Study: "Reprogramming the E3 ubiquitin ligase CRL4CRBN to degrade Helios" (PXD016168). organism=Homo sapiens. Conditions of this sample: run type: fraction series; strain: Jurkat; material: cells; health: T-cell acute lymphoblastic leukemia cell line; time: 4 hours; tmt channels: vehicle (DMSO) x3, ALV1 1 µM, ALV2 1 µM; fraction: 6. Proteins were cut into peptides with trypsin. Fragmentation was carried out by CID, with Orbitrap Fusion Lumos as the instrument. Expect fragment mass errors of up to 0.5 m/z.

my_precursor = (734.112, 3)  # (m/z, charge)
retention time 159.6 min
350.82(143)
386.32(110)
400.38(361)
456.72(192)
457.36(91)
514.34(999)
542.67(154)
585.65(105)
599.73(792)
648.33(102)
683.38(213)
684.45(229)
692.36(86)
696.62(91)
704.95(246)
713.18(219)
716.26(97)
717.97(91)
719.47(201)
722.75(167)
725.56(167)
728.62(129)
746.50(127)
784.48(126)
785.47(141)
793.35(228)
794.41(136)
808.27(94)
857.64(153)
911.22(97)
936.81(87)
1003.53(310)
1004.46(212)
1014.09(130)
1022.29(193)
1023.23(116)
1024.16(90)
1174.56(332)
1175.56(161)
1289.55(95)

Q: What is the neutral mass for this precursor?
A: Subtract 1.00728 from the m/z and multiply the result by 3: 2199.314 Da.

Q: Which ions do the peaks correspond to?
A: {"y5": 692.36, "y6": 793.35, "y8": 1003.53, "y10": 1174.56, "b2²⁺": 350.82, "b3²⁺": 400.38, "b4²⁺": 456.72, "b5²⁺": 514.34, "b6²⁺": 542.67, "b7²⁺": 599.73, "b8²⁺": 648.33, "b9²⁺": 704.95, "b14²⁺": 1014.09, "b2-NH3": 683.38, "y6 13C": 794.41, "y8 13C": 1004.46, "y10 13C": 1175.56}

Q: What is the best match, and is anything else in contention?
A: (+229.16)-K(+229.16)LVINGNPITIFQER
Estimated confidence: 99%

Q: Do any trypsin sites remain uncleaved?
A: The enzyme failed to cut after K1, giving a count of 1.

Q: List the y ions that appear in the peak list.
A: y5, y6, y8 and y10.